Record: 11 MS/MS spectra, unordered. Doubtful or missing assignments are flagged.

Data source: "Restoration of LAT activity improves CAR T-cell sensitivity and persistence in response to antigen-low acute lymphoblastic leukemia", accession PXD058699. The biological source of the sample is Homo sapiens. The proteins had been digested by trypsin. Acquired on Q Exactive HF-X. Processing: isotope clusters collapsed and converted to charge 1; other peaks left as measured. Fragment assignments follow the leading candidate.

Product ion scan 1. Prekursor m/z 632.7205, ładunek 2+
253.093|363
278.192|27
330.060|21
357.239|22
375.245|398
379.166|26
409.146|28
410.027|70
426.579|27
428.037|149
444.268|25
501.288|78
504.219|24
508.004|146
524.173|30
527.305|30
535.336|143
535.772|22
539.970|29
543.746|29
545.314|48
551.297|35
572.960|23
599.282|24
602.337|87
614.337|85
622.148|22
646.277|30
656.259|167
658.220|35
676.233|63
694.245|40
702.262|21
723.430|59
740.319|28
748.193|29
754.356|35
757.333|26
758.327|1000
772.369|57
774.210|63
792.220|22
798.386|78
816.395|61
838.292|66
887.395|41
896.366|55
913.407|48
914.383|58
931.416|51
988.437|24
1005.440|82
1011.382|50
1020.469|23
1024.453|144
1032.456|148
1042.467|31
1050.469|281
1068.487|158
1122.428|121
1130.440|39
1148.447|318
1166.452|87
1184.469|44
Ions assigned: {"b2": 253.09, "y2": 278.19, "y3": 375.25, "b4-H3PO4": 409.15, "y4-H3PO4": 444.27, "b5-H3PO4": 524.17, "y5-H3PO4": 545.31, "b5": 622.15, "b7-H3PO4": 792.22}
Peptide matches:
- HDSS(+79.97)DTS(+79.97)PPR(+6.02): 55%
- HDS(+79.97)SDTS(+79.97)PPR(+6.02): 35%
These differ only in where the modification sits.

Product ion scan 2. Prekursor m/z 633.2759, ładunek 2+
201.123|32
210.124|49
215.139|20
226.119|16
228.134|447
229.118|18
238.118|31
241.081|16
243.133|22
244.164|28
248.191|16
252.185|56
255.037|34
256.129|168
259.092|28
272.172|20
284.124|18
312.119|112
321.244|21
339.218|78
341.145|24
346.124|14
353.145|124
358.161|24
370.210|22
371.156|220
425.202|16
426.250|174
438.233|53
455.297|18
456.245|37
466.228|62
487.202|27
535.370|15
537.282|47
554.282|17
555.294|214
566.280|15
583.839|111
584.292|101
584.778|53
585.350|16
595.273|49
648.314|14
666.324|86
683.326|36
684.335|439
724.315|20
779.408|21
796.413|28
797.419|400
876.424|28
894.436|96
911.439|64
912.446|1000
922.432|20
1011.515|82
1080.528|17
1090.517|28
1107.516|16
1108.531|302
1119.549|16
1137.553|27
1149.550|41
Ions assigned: {"int(DL-CO)": 201.12, "int(LE-CO)": 215.14, "int(DL)": 229.12, "int(EE-H2O)": 241.08, "int(LE)": 243.13, "y2": 252.19, "b2": 255.04, "b3-H3PO4": 256.13, "int(EE)": 259.09, "y3": 339.22, "int(EES)": 346.12, "int(DLE)": 358.16, "b4-H3PO4": 371.16, "y4": 426.25, "int(DLEE)": 487.20, "y5-H2O": 537.28, "y5": 555.29, "prec-H3PO4++": 584.29, "y6-H2O": 666.32, "y6": 684.34, "y7-H2O": 779.41, "y7": 797.42, "y8-H2O": 894.44, "y8": 912.45, "y9": 1011.52, "y10-H3PO4": 1080.53}
Peptide matches:
- SS(+79.97)VDLEESSTK(+4.03): 65%
- S(+79.97)SVDLEESSTK(+4.03): 35%
These differ only in where the modification sits.

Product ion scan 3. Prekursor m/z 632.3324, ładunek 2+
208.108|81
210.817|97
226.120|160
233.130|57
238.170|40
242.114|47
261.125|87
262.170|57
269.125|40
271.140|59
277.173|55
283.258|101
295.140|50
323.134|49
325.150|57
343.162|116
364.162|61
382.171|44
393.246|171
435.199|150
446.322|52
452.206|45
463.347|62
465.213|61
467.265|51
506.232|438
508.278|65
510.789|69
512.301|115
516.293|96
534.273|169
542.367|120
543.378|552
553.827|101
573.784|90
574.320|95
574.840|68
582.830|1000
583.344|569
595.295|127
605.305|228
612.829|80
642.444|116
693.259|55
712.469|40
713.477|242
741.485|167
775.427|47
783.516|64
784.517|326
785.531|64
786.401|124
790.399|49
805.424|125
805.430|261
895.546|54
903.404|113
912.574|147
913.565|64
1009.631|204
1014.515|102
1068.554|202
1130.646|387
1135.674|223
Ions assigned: {"int(QAA)": 271.14, "y2": 283.26, "b4-H3PO4": 382.17, "int(PYK(+4.03))": 393.25, "y3": 446.32, "int(PQAAV)": 467.27, "b10-H3PO4++": 508.28, "y4": 543.38, "prec-H3PO4++": 583.34, "y5": 642.44, "y6": 713.48, "y7": 784.52, "y8-NH3": 895.55, "y8": 912.57, "y9": 1009.63}
Peptide matches:
- S(+79.97)SPQAAVPYK(+4.03)K(+4.03): 50%
- SS(+79.97)PQAAVPYK(+4.03)K(+4.03): 50%
These differ only in where the modification sits.

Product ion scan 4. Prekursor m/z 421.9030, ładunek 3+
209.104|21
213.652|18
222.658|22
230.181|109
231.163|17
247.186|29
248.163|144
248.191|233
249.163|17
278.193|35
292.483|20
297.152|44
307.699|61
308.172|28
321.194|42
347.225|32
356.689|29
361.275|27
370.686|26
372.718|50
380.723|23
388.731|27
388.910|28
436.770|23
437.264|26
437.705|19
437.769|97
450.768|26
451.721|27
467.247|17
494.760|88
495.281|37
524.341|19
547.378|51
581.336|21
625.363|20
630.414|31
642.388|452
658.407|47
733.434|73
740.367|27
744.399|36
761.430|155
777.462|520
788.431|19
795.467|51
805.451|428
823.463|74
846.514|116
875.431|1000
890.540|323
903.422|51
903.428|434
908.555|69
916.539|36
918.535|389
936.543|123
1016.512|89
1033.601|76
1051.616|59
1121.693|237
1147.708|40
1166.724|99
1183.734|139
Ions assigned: {"b3++": 213.65, "y2-H2O": 230.18, "y2-NH3": 231.16, "b4-H3PO4++": 248.16, "y2": 248.19, "b4++": 297.15, "y3": 361.28, "b5++": 370.69, "y4": 524.34, "b5-H3PO4": 642.39, "b5": 740.37, "b6-H3PO4": 805.45, "a6": 875.43, "b6": 903.43, "b7-H3PO4": 918.54, "b7": 1016.51}
Peptide matches:
- R(+6.02)R(+6.02)TS(+79.97)FYLPK(+4.03): 80%
- R(+6.02)R(+6.02)T(+79.97)SFYLPK(+4.03): 20%
These differ only in where the modification sits.

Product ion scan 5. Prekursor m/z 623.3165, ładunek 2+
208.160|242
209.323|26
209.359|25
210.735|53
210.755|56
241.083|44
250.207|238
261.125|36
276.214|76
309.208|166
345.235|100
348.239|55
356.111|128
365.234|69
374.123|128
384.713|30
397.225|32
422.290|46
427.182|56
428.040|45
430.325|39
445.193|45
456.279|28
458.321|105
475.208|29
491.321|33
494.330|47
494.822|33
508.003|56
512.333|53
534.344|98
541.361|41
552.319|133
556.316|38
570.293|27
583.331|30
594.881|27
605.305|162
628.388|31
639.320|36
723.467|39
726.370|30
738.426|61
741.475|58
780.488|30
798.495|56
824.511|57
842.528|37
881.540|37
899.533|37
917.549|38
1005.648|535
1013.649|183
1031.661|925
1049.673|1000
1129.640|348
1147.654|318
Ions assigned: {"y2": 208.16, "b2": 276.21, "y3": 309.21, "b3-H3PO4": 345.24, "y4": 422.29, "b4-H3PO4": 458.32, "y5-H3PO4": 491.32, "b5-H2O": 639.32, "b6-H3PO4": 726.37}
Peptide matches:
- R(+6.02)LS(+79.97)ITS(+79.97)LTGK(+4.03): 55%
- R(+6.02)LS(+79.97)IT(+79.97)SLTGK(+4.03): 30%
- R(+6.02)LSIT(+79.97)S(+79.97)LTGK(+4.03): 5%
These differ only in where the modification sits.

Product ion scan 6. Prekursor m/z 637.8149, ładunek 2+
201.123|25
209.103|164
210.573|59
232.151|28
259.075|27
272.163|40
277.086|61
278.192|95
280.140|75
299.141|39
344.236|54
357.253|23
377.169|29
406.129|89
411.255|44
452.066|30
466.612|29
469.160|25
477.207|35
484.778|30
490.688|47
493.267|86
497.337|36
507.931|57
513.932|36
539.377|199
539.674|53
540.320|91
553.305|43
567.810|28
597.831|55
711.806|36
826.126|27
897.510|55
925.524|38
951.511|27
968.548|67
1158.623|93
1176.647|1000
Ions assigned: {"b2": 209.10, "b3": 280.14, "y9-H3PO4++": 484.78, "y4": 497.34, "y10-H3PO4++": 553.31, "y8-H3PO4": 897.51, "y9-H3PO4": 968.55}
Peptide matches:
- AHASLMS(+79.97)PGR(+6.02)R(+6.02): 80%
- AHAS(+79.97)LMSPGR(+6.02)R(+6.02): 5%
- something else: 15%
These differ only in where the modification sits.

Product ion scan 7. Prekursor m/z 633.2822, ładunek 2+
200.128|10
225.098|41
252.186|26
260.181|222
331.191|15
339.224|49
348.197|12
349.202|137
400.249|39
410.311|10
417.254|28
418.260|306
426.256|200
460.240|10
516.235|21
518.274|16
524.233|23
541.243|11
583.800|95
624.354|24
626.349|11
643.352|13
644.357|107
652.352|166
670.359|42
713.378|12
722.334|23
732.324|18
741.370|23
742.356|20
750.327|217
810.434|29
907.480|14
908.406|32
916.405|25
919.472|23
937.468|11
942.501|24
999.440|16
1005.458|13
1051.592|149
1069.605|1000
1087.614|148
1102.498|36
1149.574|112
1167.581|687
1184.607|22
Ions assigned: {"y2": 252.19, "b2": 260.18, "b3-H2O": 339.22, "y4-H3PO4": 418.26, "b4-H3PO4": 426.26, "y4": 516.24, "b4": 524.23, "y6-H3PO4": 644.36, "b6-H3PO4": 652.35, "a6": 722.33, "b6-H2O": 732.32, "b6": 750.33, "y8-H3PO4": 908.41, "b8-H3PO4": 916.41, "y9-H3PO4": 1005.46}
Peptide matches:
- R(+6.02)PPS(+79.97)PEPS(+79.97)TK(+4.03): 90%

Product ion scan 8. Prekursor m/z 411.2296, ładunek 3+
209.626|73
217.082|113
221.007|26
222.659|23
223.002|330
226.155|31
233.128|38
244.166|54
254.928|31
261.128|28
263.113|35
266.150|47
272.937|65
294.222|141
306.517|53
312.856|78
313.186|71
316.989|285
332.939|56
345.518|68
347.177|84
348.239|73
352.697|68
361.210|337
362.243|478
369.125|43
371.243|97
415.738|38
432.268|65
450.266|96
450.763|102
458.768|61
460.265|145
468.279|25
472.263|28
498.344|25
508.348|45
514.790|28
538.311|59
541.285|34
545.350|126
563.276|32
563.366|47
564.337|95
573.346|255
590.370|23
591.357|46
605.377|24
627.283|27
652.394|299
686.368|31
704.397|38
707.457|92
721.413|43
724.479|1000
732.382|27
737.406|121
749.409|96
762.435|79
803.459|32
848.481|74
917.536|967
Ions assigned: -
Peptide matches: unidentified

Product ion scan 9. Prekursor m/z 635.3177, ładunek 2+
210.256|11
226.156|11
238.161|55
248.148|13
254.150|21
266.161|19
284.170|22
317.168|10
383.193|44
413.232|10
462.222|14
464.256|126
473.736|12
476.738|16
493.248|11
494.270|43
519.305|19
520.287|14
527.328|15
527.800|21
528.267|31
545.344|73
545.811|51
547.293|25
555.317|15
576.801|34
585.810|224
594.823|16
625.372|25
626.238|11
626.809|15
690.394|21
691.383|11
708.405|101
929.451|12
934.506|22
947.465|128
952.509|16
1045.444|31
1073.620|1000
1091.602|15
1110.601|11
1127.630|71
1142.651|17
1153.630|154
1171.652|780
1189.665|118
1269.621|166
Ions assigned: {"y2": 238.16, "y4": 464.26, "b4": 493.25, "y5-H3PO4": 547.29, "b5": 625.37, "prec-NH3++": 626.81, "b6-H3PO4": 708.41, "b8-H3PO4": 934.51, "prec": 1269.62}
Peptide matches:
- NSER(+6.02)K(+4.03)T(+79.97)PEGR(+6.02): 85%
- something else: 15%

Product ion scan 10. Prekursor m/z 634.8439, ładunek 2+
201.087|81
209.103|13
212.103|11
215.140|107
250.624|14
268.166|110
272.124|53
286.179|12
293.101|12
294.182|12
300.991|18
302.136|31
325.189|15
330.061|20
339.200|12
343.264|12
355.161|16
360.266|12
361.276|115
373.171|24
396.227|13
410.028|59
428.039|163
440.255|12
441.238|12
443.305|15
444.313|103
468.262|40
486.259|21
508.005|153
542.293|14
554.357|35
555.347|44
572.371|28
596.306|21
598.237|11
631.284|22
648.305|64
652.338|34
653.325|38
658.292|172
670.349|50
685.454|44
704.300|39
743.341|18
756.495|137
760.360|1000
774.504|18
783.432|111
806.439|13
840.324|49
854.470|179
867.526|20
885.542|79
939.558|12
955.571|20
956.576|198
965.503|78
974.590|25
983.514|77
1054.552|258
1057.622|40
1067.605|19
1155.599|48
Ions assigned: {"int(AE)": 201.09, "b2": 215.14, "b3-H2O": 268.17, "int(AEA)": 272.12, "b3": 286.18, "int(TAE)": 302.14, "y3-H2O": 343.26, "y3": 361.28, "int(TAEA)": 373.17, "y4-H3PO4": 444.31, "b5": 486.26, "y4": 542.29, "y5-H3PO4": 572.37, "y5-H2O": 652.34, "y5-NH3": 653.33, "y5": 670.35, "y6-H3PO4": 685.45, "y7-H3PO4": 756.50, "y6": 783.43, "y7": 854.47, "y8-H3PO4": 885.54, "y9-H3PO4": 956.58, "y8-H2O": 965.50, "y8": 983.51, "y9": 1054.55, "y10-H3PO4": 1057.62, "y10": 1155.60}
Peptide matches:
- LTAEAIQT(+79.97)PLK(+4.03): 99%

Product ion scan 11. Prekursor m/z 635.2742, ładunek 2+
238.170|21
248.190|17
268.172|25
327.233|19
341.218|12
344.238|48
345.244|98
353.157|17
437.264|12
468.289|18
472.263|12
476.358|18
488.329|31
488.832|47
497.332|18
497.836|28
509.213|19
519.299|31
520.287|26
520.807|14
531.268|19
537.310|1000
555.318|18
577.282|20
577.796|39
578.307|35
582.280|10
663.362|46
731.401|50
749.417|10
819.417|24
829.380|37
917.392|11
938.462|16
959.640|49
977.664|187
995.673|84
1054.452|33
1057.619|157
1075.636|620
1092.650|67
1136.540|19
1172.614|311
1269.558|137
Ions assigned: {"y2": 238.17, "b3": 353.16, "y4": 437.26, "b5-H3PO4": 509.21, "y6": 663.36, "y8-H3PO4": 819.42, "y8": 917.39, "y9": 1054.45}
Peptide matches:
- TNHS(+79.97)SPEAQSK(+4.03): 45%
- TNHSS(+79.97)PEAQSK(+4.03): 40%
- something else: 15%
These differ only in where the modification sits.